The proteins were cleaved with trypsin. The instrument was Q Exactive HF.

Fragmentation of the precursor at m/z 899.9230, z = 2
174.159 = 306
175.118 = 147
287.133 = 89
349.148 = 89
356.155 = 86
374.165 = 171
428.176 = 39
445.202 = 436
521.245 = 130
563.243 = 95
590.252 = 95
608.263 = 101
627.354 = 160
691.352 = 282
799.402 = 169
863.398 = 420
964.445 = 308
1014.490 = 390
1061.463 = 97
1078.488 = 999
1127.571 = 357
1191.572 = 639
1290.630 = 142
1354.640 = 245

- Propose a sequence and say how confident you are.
  ASTNAYINTGDGLGM(ox)AAR
Probability: 99%

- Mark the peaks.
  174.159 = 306 ?
175.118 = 147 y1+
287.133 = 89 int(TNA)
349.148 = 89 int(NAY)
356.155 = 86 b4-H2O+
374.165 = 171 b4+
428.176 = 39 b5-NH3+
445.202 = 436 b5+
521.245 = 130 y5+
563.243 = 95 ?
590.252 = 95 b6-H2O+
608.263 = 101 b6+
627.354 = 160 y7-CH4SO+
691.352 = 282 y7+
799.402 = 169 y9-CH4SO+
863.398 = 420 y9+
964.445 = 308 y10+
1014.490 = 390 y11-CH4SO+
1061.463 = 97 y11-NH3+
1078.488 = 999 y11+
1127.571 = 357 y12-CH4SO+
1191.572 = 639 y12+
1290.630 = 142 y13-CH4SO+
1354.640 = 245 y13+

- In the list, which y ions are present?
  y1, y5, y7, y9, y10, y11, y12 and y13.

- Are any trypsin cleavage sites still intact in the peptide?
  Count: 0.

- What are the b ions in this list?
  b4, b5 and b6.

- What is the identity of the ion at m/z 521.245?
  For m/z 521.245, the assignment is y5+: the last 5 residues (GMAAR), charge 1+.